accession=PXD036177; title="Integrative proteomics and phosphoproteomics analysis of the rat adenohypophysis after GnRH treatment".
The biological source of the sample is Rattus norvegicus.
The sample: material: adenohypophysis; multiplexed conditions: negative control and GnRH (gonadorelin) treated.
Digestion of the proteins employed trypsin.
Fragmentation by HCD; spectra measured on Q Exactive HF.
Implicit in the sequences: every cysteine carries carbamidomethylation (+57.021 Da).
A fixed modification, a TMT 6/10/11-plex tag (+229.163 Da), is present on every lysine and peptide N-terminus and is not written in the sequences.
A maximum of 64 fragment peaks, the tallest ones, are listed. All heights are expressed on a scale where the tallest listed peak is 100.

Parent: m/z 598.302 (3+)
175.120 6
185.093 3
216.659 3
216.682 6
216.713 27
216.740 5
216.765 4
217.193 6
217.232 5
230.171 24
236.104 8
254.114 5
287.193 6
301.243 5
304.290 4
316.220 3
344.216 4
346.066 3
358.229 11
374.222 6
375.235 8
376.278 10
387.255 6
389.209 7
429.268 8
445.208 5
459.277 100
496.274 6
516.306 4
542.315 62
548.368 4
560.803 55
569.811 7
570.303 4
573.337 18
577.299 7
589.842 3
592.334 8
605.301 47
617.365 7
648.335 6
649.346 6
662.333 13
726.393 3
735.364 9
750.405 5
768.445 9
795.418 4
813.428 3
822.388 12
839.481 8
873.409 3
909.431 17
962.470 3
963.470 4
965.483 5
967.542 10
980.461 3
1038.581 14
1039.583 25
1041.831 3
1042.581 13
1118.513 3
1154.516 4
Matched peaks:
  542.315 b4
  230.171 tag ion
  909.431 y9
  822.388 y8
  735.364 y7
  375.235 y3
  577.299 y5
  374.222 b2
  287.193 b1
  648.335 y6
  175.120 y1
  1154.516 y12
  795.418 b7-H2O
  813.428 b7
  726.393 b6
  980.461 y10
  962.470 y10-H2O
Leading candidate: GSPAPSSASSSASDLSR
Match confidence: firm
Alternatives: none close
Mods: only the fixed ones | Formula: C69[13C]4H122N21[15N]O30 | Calculated monoisotopic mass: 1791.8802 Da | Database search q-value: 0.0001 | Protein's organism: Rattus norvegicus | Order not fixed by the main ion series: P3-A4, S13-D14, L15-S16